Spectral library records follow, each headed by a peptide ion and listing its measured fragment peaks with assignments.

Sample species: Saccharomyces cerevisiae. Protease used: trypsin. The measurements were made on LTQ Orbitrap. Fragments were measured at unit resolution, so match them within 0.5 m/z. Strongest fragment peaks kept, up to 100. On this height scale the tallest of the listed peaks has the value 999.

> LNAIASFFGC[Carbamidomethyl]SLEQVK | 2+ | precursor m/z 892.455
- Masse 365.25 Int. 71
- Masse 370.37 Int. 70
- Masse 374.37 Int. 92 y3
- Masse 386.29 Int. 133
- Masse 413.76 Int. 104
- Masse 414.43 Int. 122
- Masse 478.30 Int. 109
- Masse 499.36 Int. 129
- Masse 503.31 Int. 185 y4
- Masse 515.39 Int. 83
- Masse 516.31 Int. 84
- Masse 527.26 Int. 473
- Masse 528.23 Int. 84
- Masse 531.58 Int. 92
- Masse 555.16 Int. 101
- Masse 570.41 Int. 118 b6
- Masse 600.31 Int. 96
- Masse 612.45 Int. 80
- Masse 632.52 Int. 78
- Masse 668.39 Int. 127
- Masse 682.26 Int. 115
- Masse 685.22 Int. 96
- Masse 699.54 Int. 168 b7-H2O
- Masse 700.37 Int. 255 b7-NH3
- Masse 703.52 Int. 163 y6
- Masse 712.69 Int. 137
- Masse 713.49 Int. 999
- Masse 714.45 Int. 318
- Masse 717.51 Int. 104 b7
- Masse 718.48 Int. 84
- Masse 719.29 Int. 85
- Masse 725.51 Int. 190
- Masse 734.35 Int. 105
- Masse 745.35 Int. 74
- Masse 749.60 Int. 71
- Masse 770.13 Int. 80
- Masse 774.19 Int. 77
- Masse 775.27 Int. 80
- Masse 799.63 Int. 71
- Masse 809.47 Int. 104
- Masse 818.57 Int. 124
- Masse 819.79 Int. 110
- Masse 827.95 Int. 74
- Masse 829.00 Int. 161
- Masse 830.10 Int. 107
- Masse 834.05 Int. 159
- Masse 837.66 Int. 183
- Masse 838.68 Int. 93
- Masse 840.69 Int. 91
- Masse 844.84 Int. 167
- Masse 846.29 Int. 162
- Masse 847.28 Int. 386
- Masse 848.46 Int. 149
- Masse 853.79 Int. 118
- Masse 855.40 Int. 149
- Masse 856.51 Int. 244
- Masse 858.81 Int. 127
- Masse 859.56 Int. 103
- Masse 860.43 Int. 98
- Masse 861.53 Int. 162
- Masse 863.11 Int. 197
- Masse 863.84 Int. 319
- Masse 864.79 Int. 244
- Masse 868.08 Int. 190
- Masse 868.91 Int. 81
- Masse 870.00 Int. 156
- Masse 870.95 Int. 144
- Masse 871.95 Int. 89
- Masse 873.38 Int. 999
- Masse 874.40 Int. 698
- Masse 875.45 Int. 348
- Masse 876.82 Int. 929
- Masse 877.91 Int. 443
- Masse 878.85 Int. 287
- Masse 879.63 Int. 247
- Masse 880.62 Int. 152
- Masse 882.75 Int. 141
- Masse 883.71 Int. 93
- Masse 898.96 Int. 137
- Masse 918.61 Int. 77
- Masse 920.57 Int. 943 y8
- Masse 937.36 Int. 95
- Masse 946.19 Int. 72
- Masse 955.29 Int. 105
- Masse 989.37 Int. 83
- Masse 1064.77 Int. 122
- Masse 1067.55 Int. 979 y9
- Masse 1081.49 Int. 120 b10
- Masse 1128.03 Int. 112
- Masse 1172.01 Int. 85
- Masse 1214.60 Int. 341 y10
- Masse 1281.31 Int. 163
- Masse 1300.87 Int. 73
- Masse 1301.74 Int. 637 y11
- Masse 1372.78 Int. 601 y12
- Masse 1410.65 Int. 158 b13
- Masse 1538.51 Int. 196
- Masse 1619.35 Int. 70
- Masse 1620.35 Int. 145
- Masse 1637.70 Int. 590 b15
P(correct): 0.99

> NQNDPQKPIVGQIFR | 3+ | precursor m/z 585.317
- Masse 226.21 Int. 63 b2-NH3
- Masse 243.17 Int. 80 b2
- Masse 244.24 Int. 37
- Masse 310.30 Int. 31
- Masse 322.38 Int. 66
- Masse 339.31 Int. 31
- Masse 354.23 Int. 101
- Masse 355.32 Int. 28
- Masse 357.26 Int. 31 b3
- Masse 405.15 Int. 49
- Masse 435.32 Int. 60 y3
- Masse 437.48 Int. 29
- Masse 438.42 Int. 73
- Masse 453.11 Int. 35
- Masse 454.09 Int. 53
- Masse 455.36 Int. 51
- Masse 462.70 Int. 27
- Masse 465.49 Int. 593 y8^2
- Masse 466.65 Int. 30
- Masse 472.26 Int. 243 b4
- Masse 473.37 Int. 31 b4 M+1
- Masse 509.78 Int. 45
- Masse 513.44 Int. 54
- Masse 517.74 Int. 35
- Masse 518.37 Int. 89 b9^2
- Masse 518.98 Int. 57
- Masse 528.61 Int. 49
- Masse 529.36 Int. 70
- Masse 530.10 Int. 36
- Masse 539.54 Int. 46
- Masse 541.55 Int. 57
- Masse 542.69 Int. 53
- Masse 543.91 Int. 33
- Masse 545.49 Int. 40
- Masse 547.47 Int. 92 y14^3
- Masse 549.21 Int. 140
- Masse 550.03 Int. 274
- Masse 551.26 Int. 53
- Masse 552.73 Int. 39
- Masse 554.17 Int. 56
- Masse 555.00 Int. 100
- Masse 556.23 Int. 36
- Masse 559.11 Int. 119 b10-H2O^2
- Masse 559.99 Int. 69
- Masse 561.17 Int. 45
- Masse 562.49 Int. 63
- Masse 563.54 Int. 225 y4
- Masse 564.52 Int. 79 y4 M+1
- Masse 565.56 Int. 44
- Masse 567.12 Int. 155
- Masse 567.93 Int. 229 b10^2
- Masse 568.67 Int. 143
- Masse 569.48 Int. 89
- Masse 570.57 Int. 144
- Masse 571.51 Int. 65
- Masse 573.08 Int. 147
- Masse 574.15 Int. 472
- Masse 575.64 Int. 245
- Masse 576.69 Int. 105
- Masse 604.52 Int. 28
- Masse 611.89 Int. 31
- Masse 612.77 Int. 45
- Masse 620.45 Int. 478 y5
- Masse 621.47 Int. 100 y5 M+1
- Masse 642.17 Int. 796 y11^2
- Masse 649.83 Int. 29
- Masse 652.14 Int. 29
- Masse 655.42 Int. 37
- Masse 660.47 Int. 37
- Masse 662.47 Int. 31
- Masse 663.44 Int. 67
- Masse 665.50 Int. 28
- Masse 676.09 Int. 30
- Masse 679.75 Int. 31
- Masse 680.44 Int. 38
- Masse 690.77 Int. 35
- Masse 697.45 Int. 175 b6
- Masse 698.44 Int. 29 b6 M+1
- Masse 699.69 Int. 150 y12^2
- Masse 708.64 Int. 30
- Masse 716.89 Int. 46
- Masse 719.52 Int. 399 y6
- Masse 720.53 Int. 96 y6 M+1
- Masse 726.53 Int. 34
- Masse 732.57 Int. 32
- Masse 747.93 Int. 56
- Masse 756.66 Int. 999 y13^2
- Masse 808.25 Int. 59
- Masse 809.25 Int. 29
- Masse 814.51 Int. 32
- Masse 825.65 Int. 466 b7
- Masse 826.58 Int. 60 b7 M+1
- Masse 832.61 Int. 42 y7
- Masse 840.47 Int. 106
- Masse 910.45 Int. 35
- Masse 927.53 Int. 31
- Masse 929.65 Int. 286 y8
- Masse 930.62 Int. 78 y8 M+1
- Masse 1006.51 Int. 45
- Masse 1018.63 Int. 42
P(correct): 0.99

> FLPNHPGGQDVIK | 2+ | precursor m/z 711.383
- Masse 347.20 Int. 17
- Masse 349.29 Int. 30
- Masse 359.24 Int. 21
- Masse 446.33 Int. 11
- Masse 466.91 Int. 22
- Masse 476.00 Int. 30 y9^2
- Masse 511.17 Int. 13
- Masse 538.05 Int. 67
- Masse 564.20 Int. 15
- Masse 572.82 Int. 216
- Masse 573.46 Int. 32
- Masse 575.55 Int. 11
- Masse 581.49 Int. 999 y11^2 or a5
- Masse 582.47 Int. 14
- Masse 591.35 Int. 14
- Masse 592.30 Int. 21 b5-NH3
- Masse 594.45 Int. 13
- Masse 603.32 Int. 44
- Masse 608.73 Int. 25
- Masse 609.47 Int. 68 b5
- Masse 624.38 Int. 20
- Masse 633.71 Int. 10
- Masse 635.93 Int. 10
- Masse 637.97 Int. 27
- Masse 638.74 Int. 23
- Masse 639.54 Int. 26
- Masse 642.52 Int. 12
- Masse 645.80 Int. 19
- Masse 646.78 Int. 39
- Masse 652.80 Int. 17
- Masse 657.37 Int. 13
- Masse 658.59 Int. 54
- Masse 659.54 Int. 13
- Masse 661.47 Int. 13
- Masse 665.16 Int. 11
- Masse 667.53 Int. 19
- Masse 674.23 Int. 31
- Masse 675.25 Int. 37
- Masse 676.09 Int. 11
- Masse 679.73 Int. 18
- Masse 680.87 Int. 20
- Masse 681.74 Int. 12
- Masse 682.47 Int. 19
- Masse 684.73 Int. 19
- Masse 687.00 Int. 10
- Masse 687.72 Int. 26
- Masse 688.33 Int. 27 b6-H2O
- Masse 689.18 Int. 25
- Masse 690.14 Int. 20
- Masse 691.18 Int. 16
- Masse 692.26 Int. 20
- Masse 693.01 Int. 87
- Masse 693.90 Int. 81
- Masse 695.04 Int. 16
- Masse 696.06 Int. 21
- Masse 696.95 Int. 30
- Masse 698.67 Int. 87 y7-H2O
- Masse 699.54 Int. 32
- Masse 700.27 Int. 49
- Masse 701.69 Int. 53
- Masse 702.46 Int. 48
- Masse 703.12 Int. 57
- Masse 747.92 Int. 12
- Masse 754.89 Int. 11
- Masse 773.66 Int. 11
- Masse 795.52 Int. 11
- Masse 803.33 Int. 16
- Masse 813.50 Int. 323 y8
- Masse 814.56 Int. 32 y8 M+1
- Masse 856.37 Int. 22
- Masse 857.28 Int. 23
- Masse 886.60 Int. 11
- Masse 900.27 Int. 17
- Masse 902.55 Int. 16
- Masse 932.52 Int. 12
- Masse 944.01 Int. 40
- Masse 950.08 Int. 15
- Masse 950.84 Int. 36
- Masse 978.36 Int. 10
- Masse 983.49 Int. 34
- Masse 987.45 Int. 67
- Masse 1015.51 Int. 26
- Masse 1063.49 Int. 40 b10
- Masse 1064.61 Int. 18 b10 M+1
- Masse 1145.09 Int. 25
- Masse 1145.74 Int. 11
- Masse 1161.60 Int. 92 y11
- Masse 1162.79 Int. 56
- Masse 1275.79 Int. 50 b12
P(correct): 0.99

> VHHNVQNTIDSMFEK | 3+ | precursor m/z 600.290
- Masse 237.21 Int. 80 b2
- Masse 243.17 Int. 54
- Masse 280.33 Int. 56
- Masse 294.24 Int. 56
- Masse 302.84 Int. 57
- Masse 349.54 Int. 82
- Masse 357.35 Int. 57
- Masse 358.21 Int. 283 b6^2
- Masse 358.93 Int. 72
- Masse 407.17 Int. 111
- Masse 415.40 Int. 189 b7^2
- Masse 423.33 Int. 53 y3
- Masse 434.37 Int. 44
- Masse 435.26 Int. 58 y7^2
- Masse 443.56 Int. 108
- Masse 448.50 Int. 90
- Masse 456.99 Int. 474 b8-H2O^2
- Masse 458.00 Int. 65
- Masse 465.96 Int. 943 b8^2
- Masse 490.94 Int. 47
- Masse 499.67 Int. 135
- Masse 504.84 Int. 50
- Masse 505.56 Int. 72
- Masse 508.36 Int. 80
- Masse 509.01 Int. 56
- Masse 513.56 Int. 783
- Masse 514.53 Int. 121
- Masse 522.31 Int. 605 b9^2
- Masse 522.96 Int. 276
- Masse 533.71 Int. 100
- Masse 534.51 Int. 67
- Masse 535.70 Int. 67
- Masse 543.04 Int. 66
- Masse 555.28 Int. 64
- Masse 556.19 Int. 69
- Masse 561.73 Int. 99
- Masse 563.65 Int. 117
- Masse 564.45 Int. 88
- Masse 567.58 Int. 55
- Masse 569.69 Int. 82
- Masse 570.81 Int. 135 b10-H2O^2
- Masse 571.52 Int. 68
- Masse 573.13 Int. 51
- Masse 574.12 Int. 87
- Masse 575.90 Int. 55
- Masse 576.86 Int. 124
- Masse 578.06 Int. 210
- Masse 579.07 Int. 67
- Masse 579.82 Int. 223 b10^2
- Masse 580.51 Int. 143
- Masse 582.04 Int. 366
- Masse 582.98 Int. 364
- Masse 584.65 Int. 63
- Masse 585.56 Int. 289
- Masse 586.56 Int. 134
- Masse 587.44 Int. 371 b5
- Masse 588.27 Int. 245
- Masse 589.01 Int. 829
- Masse 590.20 Int. 216
- Masse 591.14 Int. 535
- Masse 591.83 Int. 201
- Masse 592.62 Int. 75
- Masse 614.78 Int. 52
- Masse 641.34 Int. 196 y5
- Masse 642.41 Int. 68 y5 M+1
- Masse 679.80 Int. 46
- Masse 686.47 Int. 81
- Masse 688.71 Int. 50
- Masse 713.43 Int. 47 y12^2
- Masse 715.33 Int. 136 b6
- Masse 716.45 Int. 51 b6 M+1
- Masse 753.64 Int. 54
- Masse 756.40 Int. 999 y6
- Masse 757.39 Int. 361 y6 M+1
- Masse 758.39 Int. 46
- Masse 762.50 Int. 64 b13^2
- Masse 764.45 Int. 44
- Masse 765.54 Int. 71
- Masse 773.19 Int. 381
- Masse 774.09 Int. 71
- Masse 782.33 Int. 62
- Masse 783.24 Int. 44
- Masse 817.98 Int. 52
- Masse 826.86 Int. 93 b14^2
- Masse 834.43 Int. 47
- Masse 841.62 Int. 54
- Masse 842.76 Int. 56
- Masse 844.47 Int. 116
- Masse 869.42 Int. 480 y7
- Masse 870.50 Int. 129 y7 M+1
- Masse 955.78 Int. 63
- Masse 956.56 Int. 56
- Masse 957.50 Int. 47
- Masse 959.66 Int. 171
- Masse 970.50 Int. 70 y8
- Masse 971.48 Int. 54 y8 M+1
- Masse 1066.51 Int. 74
- Masse 1067.53 Int. 72
- Masse 1084.42 Int. 148 y9
- Masse 1085.47 Int. 67 y9 M+1
P(correct): 0.99

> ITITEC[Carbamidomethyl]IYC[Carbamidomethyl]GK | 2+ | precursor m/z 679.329
- Masse 226.30 Int. 64
- Masse 271.27 Int. 56
- Masse 310.18 Int. 66
- Masse 364.31 Int. 270 y3
- Masse 417.37 Int. 117
- Masse 434.31 Int. 125
- Masse 460.40 Int. 49
- Masse 478.34 Int. 97
- Masse 498.42 Int. 51
- Masse 522.19 Int. 77
- Masse 527.30 Int. 517 y4
- Masse 540.22 Int. 123
- Masse 543.31 Int. 115
- Masse 543.92 Int. 129
- Masse 558.37 Int. 58 b5
- Masse 560.57 Int. 78
- Masse 563.41 Int. 116
- Masse 564.49 Int. 83
- Masse 565.40 Int. 169
- Masse 566.29 Int. 146
- Masse 567.57 Int. 58
- Masse 572.37 Int. 281 y9^2
- Masse 604.53 Int. 63
- Masse 606.57 Int. 65
- Masse 610.77 Int. 58
- Masse 613.86 Int. 160
- Masse 618.70 Int. 49
- Masse 619.53 Int. 216
- Masse 620.14 Int. 111
- Masse 622.99 Int. 69 y10^2
- Masse 626.11 Int. 53
- Masse 632.21 Int. 201
- Masse 633.07 Int. 175
- Masse 634.32 Int. 80
- Masse 636.39 Int. 50
- Masse 639.57 Int. 93
- Masse 640.46 Int. 175 y5
- Masse 641.75 Int. 64
- Masse 642.71 Int. 211
- Masse 643.61 Int. 98
- Masse 644.44 Int. 54
- Masse 646.31 Int. 77
- Masse 647.66 Int. 158
- Masse 648.80 Int. 107
- Masse 649.72 Int. 76
- Masse 650.52 Int. 79
- Masse 651.84 Int. 191
- Masse 653.35 Int. 103
- Masse 654.23 Int. 92
- Masse 655.13 Int. 88
- Masse 656.17 Int. 141
- Masse 657.14 Int. 250
- Masse 658.26 Int. 136
- Masse 659.31 Int. 164
- Masse 660.61 Int. 957
- Masse 661.53 Int. 536
- Masse 662.72 Int. 193
- Masse 663.56 Int. 105
- Masse 664.43 Int. 353
- Masse 665.36 Int. 140
- Masse 666.03 Int. 148
- Masse 666.72 Int. 270
- Masse 667.73 Int. 485
- Masse 669.33 Int. 759
- Masse 670.17 Int. 999 precursor-H2O^2
- Masse 700.45 Int. 65 b6-H2O
- Masse 718.31 Int. 53 b6
- Masse 773.32 Int. 82
- Masse 774.43 Int. 87
- Masse 791.40 Int. 51
- Masse 793.53 Int. 100
- Masse 794.78 Int. 113
- Masse 795.57 Int. 54
- Masse 799.85 Int. 77
- Masse 800.51 Int. 581 y6
- Masse 813.38 Int. 207
- Masse 831.52 Int. 141 b7
- Masse 833.94 Int. 69
- Masse 858.23 Int. 54
- Masse 863.25 Int. 73
- Masse 893.77 Int. 59
- Masse 894.58 Int. 195
- Masse 895.25 Int. 79
- Masse 921.65 Int. 56
- Masse 922.61 Int. 600
- Masse 923.59 Int. 300
- Masse 924.62 Int. 76
- Masse 929.48 Int. 416 y7
- Masse 953.87 Int. 82
- Masse 954.68 Int. 99
- Masse 976.42 Int. 200
- Masse 994.37 Int. 105
- Masse 1030.43 Int. 790 y8
- Masse 1085.47 Int. 401
- Masse 1086.59 Int. 261
- Masse 1087.57 Int. 55
- Masse 1136.52 Int. 67 b9-H2O
- Masse 1143.59 Int. 401 y9
- Masse 1154.66 Int. 135 b9
- Masse 1244.55 Int. 64 y10
P(correct): 0.99

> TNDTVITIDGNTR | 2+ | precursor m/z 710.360
- Masse 255.00 Int. 72
- Masse 259.17 Int. 73 y2-NH3
- Masse 270.16 Int. 62
- Masse 275.14 Int. 70
- Masse 331.41 Int. 109 b3
- Masse 369.12 Int. 64
- Masse 390.02 Int. 120
- Masse 391.37 Int. 71
- Masse 396.01 Int. 54
- Masse 416.52 Int. 69
- Masse 427.48 Int. 92
- Masse 429.00 Int. 60
- Masse 432.37 Int. 80 b4
- Masse 447.38 Int. 433 y4
- Masse 485.30 Int. 68
- Masse 496.52 Int. 58
- Masse 497.31 Int. 53
- Masse 499.14 Int. 62
- Masse 509.02 Int. 127
- Masse 513.19 Int. 127
- Masse 514.43 Int. 71
- Masse 516.60 Int. 118
- Masse 531.17 Int. 235 b5
- Masse 544.59 Int. 51
- Masse 545.33 Int. 252 y5-NH3 or y10^2
- Masse 557.87 Int. 69
- Masse 562.40 Int. 480 y5
- Masse 568.54 Int. 80
- Masse 569.16 Int. 107
- Masse 573.08 Int. 111
- Masse 582.24 Int. 55
- Masse 591.30 Int. 71
- Masse 595.25 Int. 116
- Masse 600.42 Int. 60
- Masse 609.17 Int. 90
- Masse 613.24 Int. 52
- Masse 616.22 Int. 352
- Masse 619.76 Int. 85
- Masse 626.27 Int. 214
- Masse 627.28 Int. 70
- Masse 629.34 Int. 95
- Masse 631.52 Int. 64
- Masse 637.78 Int. 111
- Masse 644.30 Int. 65
- Masse 652.84 Int. 105
- Masse 655.89 Int. 51
- Masse 667.43 Int. 133
- Masse 669.02 Int. 157
- Masse 670.94 Int. 228
- Masse 671.89 Int. 66
- Masse 674.71 Int. 84
- Masse 675.59 Int. 321 y6
- Masse 679.59 Int. 68
- Masse 680.36 Int. 79
- Masse 681.59 Int. 260
- Masse 687.90 Int. 53
- Masse 689.99 Int. 241
- Masse 692.48 Int. 645
- Masse 693.42 Int. 354
- Masse 696.93 Int. 92
- Masse 698.31 Int. 91
- Masse 699.14 Int. 64
- Masse 700.79 Int. 400
- Masse 701.72 Int. 859 precursor-H2O^2
- Masse 702.49 Int. 132
- Masse 720.30 Int. 54
- Masse 762.56 Int. 51
- Masse 776.55 Int. 999 y7
- Masse 791.53 Int. 60
- Masse 793.56 Int. 92
- Masse 795.79 Int. 102
- Masse 801.68 Int. 64
- Masse 805.45 Int. 68
- Masse 836.59 Int. 53
- Masse 837.58 Int. 201
- Masse 840.79 Int. 109
- Masse 871.53 Int. 110 y8-H2O
- Masse 878.55 Int. 112
- Masse 881.11 Int. 140
- Masse 889.47 Int. 711 y8
- Masse 890.22 Int. 142
- Masse 890.84 Int. 256
- Masse 898.43 Int. 138
- Masse 902.58 Int. 56
- Masse 908.53 Int. 65
- Masse 914.85 Int. 70
- Masse 960.47 Int. 78
- Masse 982.56 Int. 72
- Masse 1000.63 Int. 76
- Masse 1029.50 Int. 194
- Masse 1057.46 Int. 70
- Masse 1067.33 Int. 77
- Masse 1110.49 Int. 111
- Masse 1114.65 Int. 99
- Masse 1144.40 Int. 85
- Masse 1145.72 Int. 142
- Masse 1157.84 Int. 63
- Masse 1204.63 Int. 136 y11
- Masse 1207.82 Int. 61
- Masse 1291.30 Int. 80
P(correct): 0.99